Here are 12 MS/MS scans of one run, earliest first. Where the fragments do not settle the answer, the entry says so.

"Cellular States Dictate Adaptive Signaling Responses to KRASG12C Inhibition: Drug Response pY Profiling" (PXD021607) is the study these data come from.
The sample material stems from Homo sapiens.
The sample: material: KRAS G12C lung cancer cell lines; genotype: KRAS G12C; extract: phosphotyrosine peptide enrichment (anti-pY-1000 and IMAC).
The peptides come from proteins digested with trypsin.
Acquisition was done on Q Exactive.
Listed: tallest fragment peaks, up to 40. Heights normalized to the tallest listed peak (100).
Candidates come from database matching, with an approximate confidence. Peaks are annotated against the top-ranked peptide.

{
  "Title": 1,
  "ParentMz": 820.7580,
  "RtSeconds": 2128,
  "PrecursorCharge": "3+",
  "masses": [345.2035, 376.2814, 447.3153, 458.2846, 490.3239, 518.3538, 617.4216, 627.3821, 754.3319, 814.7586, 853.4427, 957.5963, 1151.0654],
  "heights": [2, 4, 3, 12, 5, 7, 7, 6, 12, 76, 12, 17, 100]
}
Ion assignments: 376.2814 [y1] | 447.3153 [y2] | 458.2846 [b2] | 518.3538 [y3] | 617.4216 [y4] | 814.7586 [p-18^3+] | 957.5963 [y8]
Leading candidate: (+229.16)-LDT(+79.97)ASSN(+0.98)GYQRPGSVVAAK(+229.16) 0.80; or other 0.20

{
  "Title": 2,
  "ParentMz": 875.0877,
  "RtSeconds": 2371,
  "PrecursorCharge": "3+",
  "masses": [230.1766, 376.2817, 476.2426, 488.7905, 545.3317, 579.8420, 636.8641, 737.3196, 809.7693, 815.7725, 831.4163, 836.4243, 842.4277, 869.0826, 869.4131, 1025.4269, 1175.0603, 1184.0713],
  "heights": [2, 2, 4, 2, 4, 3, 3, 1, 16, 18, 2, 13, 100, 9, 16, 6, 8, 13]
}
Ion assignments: 376.2817 [y1] | 476.2426 [b2] | 488.7905 [y3^2+] | 545.3317 [y4^2+] | 579.8420 [y5-98^2+] | 636.8641 [y6-98^2+] | 737.3196 [b4] | 869.0826 [p-17^3+] | 869.4131 [p-17^3+ M+1] | 1025.4269 [b7]
Leading candidate: (+229.16)-MDTC(+57.02)SSNLNNS(+79.97)IY(+79.97)K(+229.16)K(+229.16) selected as M+1 0.95

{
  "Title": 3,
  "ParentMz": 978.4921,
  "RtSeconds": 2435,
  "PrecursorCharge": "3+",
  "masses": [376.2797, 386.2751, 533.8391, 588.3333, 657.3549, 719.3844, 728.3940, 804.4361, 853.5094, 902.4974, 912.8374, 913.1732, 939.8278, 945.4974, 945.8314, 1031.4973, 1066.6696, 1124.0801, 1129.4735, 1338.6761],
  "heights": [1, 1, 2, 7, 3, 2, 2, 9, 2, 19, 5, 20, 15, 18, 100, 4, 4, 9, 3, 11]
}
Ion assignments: 376.2797 [y1] | 386.2751 [b1] | 533.8391 [y5^2+] | 588.3333 [b3] | 657.3549 [b4-98] | 719.3844 [y7^2+] | 728.3940 [b5-98] | 804.4361 [y9^2+] | 902.4974 [y11^2+] | 945.4974 [p-98^3+] | 945.8314 [p-98^3+ M+1] | 1031.4973 [b8-98] | 1066.6696 [y5] | 1124.0801 [y16-98^2+] | 1129.4735 [b8]
Leading candidate: (+229.16)-RSDS(+79.97)ASSEPVGIY(+79.97)QGFEK(+229.16)K(+229.16) selected as M+1 0.50; or (+229.16)-RSDSAS(+79.97)SEPVGIY(+79.97)QGFEK(+229.16)K(+229.16) selected as M+1 0.35; or (+229.16)-RSDSASS(+79.97)EPVGIY(+79.97)QGFEK(+229.16)K(+229.16) selected as M+1 0.15

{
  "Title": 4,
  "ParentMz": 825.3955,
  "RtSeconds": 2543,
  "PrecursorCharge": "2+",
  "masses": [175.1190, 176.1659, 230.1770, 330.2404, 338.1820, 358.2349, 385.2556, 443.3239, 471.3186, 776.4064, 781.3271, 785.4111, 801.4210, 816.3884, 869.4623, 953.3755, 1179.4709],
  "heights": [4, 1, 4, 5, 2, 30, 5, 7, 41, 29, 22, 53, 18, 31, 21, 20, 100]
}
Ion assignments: 175.1190 [y1] | 338.1820 [y2] | 776.4064 [p-98^2+] | 781.3271 [y5] | 816.3884 [p-18^2+] | 869.4623 [b6] | 953.3755 [y7] | 1179.4709 [y9]
Leading candidate: (+229.16)-QIPEGDY(+79.97)LSYR 0.75; or (+229.16)-QIPEGDYLSY(+79.97)R 0.20

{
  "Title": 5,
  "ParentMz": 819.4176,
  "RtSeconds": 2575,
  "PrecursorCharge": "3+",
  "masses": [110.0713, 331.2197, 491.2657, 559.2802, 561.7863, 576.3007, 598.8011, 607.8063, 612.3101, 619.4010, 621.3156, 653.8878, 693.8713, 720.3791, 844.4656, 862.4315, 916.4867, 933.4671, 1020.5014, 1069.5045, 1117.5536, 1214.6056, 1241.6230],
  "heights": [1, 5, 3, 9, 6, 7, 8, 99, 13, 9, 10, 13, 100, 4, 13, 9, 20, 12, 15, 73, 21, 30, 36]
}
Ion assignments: 331.2197 [b1] | 693.8713 [y10^2+] | 720.3791 [b4] | 1069.5045 [b7]
Leading candidate: (+229.16)-TPYEAYDPIGK(+229.16)Y(+79.97)ATATR selected as M+1 0.55; or other 0.45

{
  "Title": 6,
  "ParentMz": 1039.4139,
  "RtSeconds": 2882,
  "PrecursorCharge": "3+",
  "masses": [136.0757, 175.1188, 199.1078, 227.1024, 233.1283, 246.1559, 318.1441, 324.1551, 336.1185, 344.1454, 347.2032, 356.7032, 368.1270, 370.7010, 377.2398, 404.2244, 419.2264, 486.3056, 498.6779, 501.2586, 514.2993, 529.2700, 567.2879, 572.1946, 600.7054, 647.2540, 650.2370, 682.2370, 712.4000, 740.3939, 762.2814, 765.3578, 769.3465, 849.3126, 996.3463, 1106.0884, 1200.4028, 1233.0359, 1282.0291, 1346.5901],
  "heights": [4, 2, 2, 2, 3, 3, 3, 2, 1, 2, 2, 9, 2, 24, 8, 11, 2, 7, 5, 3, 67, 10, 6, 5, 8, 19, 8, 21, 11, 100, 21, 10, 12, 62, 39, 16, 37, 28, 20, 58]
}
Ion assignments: 136.0757 [imm(Y)] | 175.1188 [y1] | 246.1559 [y2] | 347.2032 [y3] | 404.2244 [y4] | 567.2879 [y5] | 769.3465 [y7]
Leading candidate: (+229.16)-EDDQRSMGYDDLDY(+79.97)GMM(+15.99)SDYGTAR 0.25; or (+229.16)-EDDQRSM(+15.99)GYDDLDYGMMSDY(+79.97)GTAR 0.20; or (+229.16)-EDDQRSMGYDDLDYGM(+15.99)MSDY(+79.97)GTAR 0.10; or (+229.16)-EDDQRSMGY(+79.97)DDLDYGMM(+15.99)SDYGTAR 0.10; or other 0.35

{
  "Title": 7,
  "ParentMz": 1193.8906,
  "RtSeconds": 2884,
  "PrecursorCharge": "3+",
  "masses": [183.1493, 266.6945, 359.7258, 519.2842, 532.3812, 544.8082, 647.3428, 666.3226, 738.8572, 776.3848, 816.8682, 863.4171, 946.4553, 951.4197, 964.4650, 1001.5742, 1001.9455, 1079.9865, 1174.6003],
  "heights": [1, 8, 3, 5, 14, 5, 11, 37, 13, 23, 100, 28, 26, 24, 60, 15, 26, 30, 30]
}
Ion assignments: 266.6945 [y2^2+] | 359.7258 [y4^2+] | 519.2842 [b3] | 532.3812 [y2] | 544.8082 [y7^2+] | 647.3428 [b4] | 666.3226 [y8^2+] | 776.3848 [b5] | 816.8682 [y11^2+] | 863.4171 [b6] | 946.4553 [b7-18] | 951.4197 [y14^2+] | 964.4650 [b7] | 1001.5742 [y6] | 1001.9455 [y15^2+] | 1079.9865 [y17^2+] | 1174.6003 [b9]
Leading candidate: (+229.16)-MSAQESTPIMNGVTGPDGEDY(+79.97)SPWADRK(+229.16) selected as M+2 0.75; or (+229.16)-MSAQESTPIMNGVTGPDGEDYS(+79.97)PWADRK(+229.16) selected as M+2 0.20

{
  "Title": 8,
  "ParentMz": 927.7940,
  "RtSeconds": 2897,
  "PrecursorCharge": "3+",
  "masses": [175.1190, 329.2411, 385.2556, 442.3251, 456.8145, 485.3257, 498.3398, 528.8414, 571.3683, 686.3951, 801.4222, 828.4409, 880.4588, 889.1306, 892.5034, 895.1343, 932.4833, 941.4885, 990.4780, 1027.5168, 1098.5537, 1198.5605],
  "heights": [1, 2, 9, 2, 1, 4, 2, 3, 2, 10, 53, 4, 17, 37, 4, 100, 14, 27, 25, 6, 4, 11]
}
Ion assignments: 175.1190 [y1] | 329.2411 [b1] | 385.2556 [y3] | 442.3251 [b2] | 456.8145 [y6^2+] | 485.3257 [y7^2+] | 498.3398 [y4] | 528.8414 [y8^2+] | 571.3683 [b3] | 686.3951 [b4] | 801.4222 [b5] | 828.4409 [y13-98^2+] | 880.4588 [b6-18] | 941.4885 [y15-98^2+] | 990.4780 [y15^2+] | 1027.5168 [b7] | 1098.5537 [b8] | 1198.5605 [b17^2+]
Leading candidate: (+229.16)-VLEDDPEATY(+79.97)TT(+79.97)SGGK(+229.16)IPIR selected as M+1 0.30; or (+229.16)-VLEDDPEATY(+79.97)T(+79.97)TSGGK(+229.16)IPIR selected as M+1 0.25; or (+229.16)-VLEDDPEAT(+79.97)Y(+79.97)TTSGGK(+229.16)IPIR selected as M+1 0.25; or other 0.20

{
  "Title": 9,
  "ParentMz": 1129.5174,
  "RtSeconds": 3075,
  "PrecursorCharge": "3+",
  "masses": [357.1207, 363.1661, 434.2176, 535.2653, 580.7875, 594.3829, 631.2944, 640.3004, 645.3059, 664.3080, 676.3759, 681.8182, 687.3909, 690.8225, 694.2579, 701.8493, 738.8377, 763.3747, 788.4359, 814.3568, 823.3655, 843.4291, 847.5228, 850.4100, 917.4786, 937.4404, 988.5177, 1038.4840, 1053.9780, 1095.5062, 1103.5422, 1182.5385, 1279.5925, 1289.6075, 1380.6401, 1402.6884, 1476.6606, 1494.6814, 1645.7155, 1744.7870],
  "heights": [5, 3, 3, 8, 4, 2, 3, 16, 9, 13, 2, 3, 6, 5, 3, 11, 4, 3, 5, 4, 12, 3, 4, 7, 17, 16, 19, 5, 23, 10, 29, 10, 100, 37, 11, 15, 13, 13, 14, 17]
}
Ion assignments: 357.1207 [internal-LY(+79.97)] | 363.1661 [internal-FNT] | 434.2176 [y3] | 535.2653 [y4] | 631.2944 [y12-18^2+] | 640.3004 [y12^2+] | 664.3080 [y5] | 681.8182 [y13-18^2+] | 687.3909 [b5] | 690.8225 [y13^2+] | 738.8377 [y14-18^2+] | 763.3747 [y6] | 788.4359 [b6] | 850.4100 [y7] | 917.4786 [b7] | 937.4404 [y8] | 988.5177 [b8] | 1038.4840 [y9] | 1095.5062 [y10] | 1103.5422 [b9] | 1182.5385 [y11] | 1279.5925 [y12] | 1289.6075 [b11] | 1380.6401 [y13] | 1402.6884 [b12] | 1476.6606 [y14-18] | 1494.6814 [y14] | 1645.7155 [b13] | 1744.7870 [b14]
Leading candidate: (+229.16)-VSPSSTEADGELY(+79.97)VFNTPSGTSSVETQMR selected as M+1 0.98

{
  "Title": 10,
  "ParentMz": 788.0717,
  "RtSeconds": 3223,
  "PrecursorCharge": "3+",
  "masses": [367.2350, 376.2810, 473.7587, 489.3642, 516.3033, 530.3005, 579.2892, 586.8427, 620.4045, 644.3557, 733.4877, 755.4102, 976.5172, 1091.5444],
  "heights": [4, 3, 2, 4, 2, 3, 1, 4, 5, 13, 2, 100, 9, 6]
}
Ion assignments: 367.2350 [b1] | 376.2810 [y1] | 473.7587 [b6-98^2+] | 489.3642 [y2] | 530.3005 [b7-98^2+] | 579.2892 [b7^2+] | 586.8427 [b8-98^2+] | 620.4045 [y3] | 644.3557 [b9-98^2+] | 733.4877 [y4] | 976.5172 [y5] | 1091.5444 [y6]
Leading candidate: (+229.16)-HPS(+79.97)REQLIDY(+79.97)LMLK(+229.16) selected as M+1 0.99

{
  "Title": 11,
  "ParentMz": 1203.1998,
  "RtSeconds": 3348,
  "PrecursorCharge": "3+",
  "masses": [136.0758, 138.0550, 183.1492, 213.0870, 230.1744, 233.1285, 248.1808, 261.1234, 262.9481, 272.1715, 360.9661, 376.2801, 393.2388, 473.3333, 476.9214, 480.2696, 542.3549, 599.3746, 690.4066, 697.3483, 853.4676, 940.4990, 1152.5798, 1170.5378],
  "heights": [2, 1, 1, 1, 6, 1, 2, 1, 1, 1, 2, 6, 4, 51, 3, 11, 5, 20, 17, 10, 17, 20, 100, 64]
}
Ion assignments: 136.0758 [imm(Y)] | 213.0870 [internal-PD] | 233.1285 [internal-PY-28] | 261.1234 [internal-PY] | 376.2801 [y1] | 393.2388 [b1] | 473.3333 [y2] | 480.2696 [b2] | 542.3549 [y3-98] | 599.3746 [y4-98] | 690.4066 [b4] | 697.3483 [y4] | 853.4676 [b5] | 940.4990 [b6] | 1152.5798 [b8]
Leading candidate: (+229.16)-YSPIYSPDPYYASESEY(+79.97)WTYHGS(+79.97)PK(+229.16) selected as M+2 0.30; or (+229.16)-YSPIYSPDPYY(+79.97)ASESEYWTYHGS(+79.97)PK(+229.16) selected as M+2 0.15; or (+229.16)-YSPIYSPDPY(+79.97)YASESEYWTYHGS(+79.97)PK(+229.16) selected as M+2 0.15; or (+229.16)-YSPIYSPDPYYASESEYWTY(+79.97)HGS(+79.97)PK(+229.16) selected as M+2 0.15; or other 0.25

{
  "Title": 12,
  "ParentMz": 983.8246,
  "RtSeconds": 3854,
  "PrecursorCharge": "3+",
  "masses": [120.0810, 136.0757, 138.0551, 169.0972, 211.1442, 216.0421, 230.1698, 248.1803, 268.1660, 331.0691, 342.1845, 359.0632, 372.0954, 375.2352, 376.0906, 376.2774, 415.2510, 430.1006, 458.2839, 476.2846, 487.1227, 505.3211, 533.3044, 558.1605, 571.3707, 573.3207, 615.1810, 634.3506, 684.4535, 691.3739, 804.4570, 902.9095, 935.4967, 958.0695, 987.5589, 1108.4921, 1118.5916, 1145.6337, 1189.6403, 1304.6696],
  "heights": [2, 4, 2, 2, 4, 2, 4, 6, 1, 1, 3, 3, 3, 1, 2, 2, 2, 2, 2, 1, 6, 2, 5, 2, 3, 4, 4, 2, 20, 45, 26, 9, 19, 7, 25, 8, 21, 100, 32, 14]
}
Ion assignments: 136.0757 [imm(Y)] | 211.1442 [internal-PL] | 216.0421 [imm(Y(ph))] | 230.1698 [cleaved tag] | 331.0691 [internal-DY(+79.97)-28] | 342.1845 [internal-PLM] | 359.0632 [internal-DY(+79.97)] | 372.0954 [internal-Y(+79.97)Q] | 375.2352 [y3] | 430.1006 [internal-ADY(+79.97)] | 458.2839 [b2] | 476.2846 [y4] | 487.1227 [internal-DY(+79.97)Q] | 533.3044 [y5] | 558.1605 [internal-ADY(+79.97)Q] | 571.3707 [b3] | 573.3207 [y11^2+] | 615.1810 [internal-DY(+79.97)QQ] | 634.3506 [y6] | 684.4535 [b4] | 691.3739 [y7] | 804.4570 [y8] | 935.4967 [y9] | 987.5589 [b7] | 1118.5916 [b8] | 1145.6337 [y11] | 1189.6403 [b9] | 1304.6696 [b10]
Leading candidate: (+229.16)-LDLITSDMADY(+79.97)QQPLMIGTGTVTR selected as M+1 0.95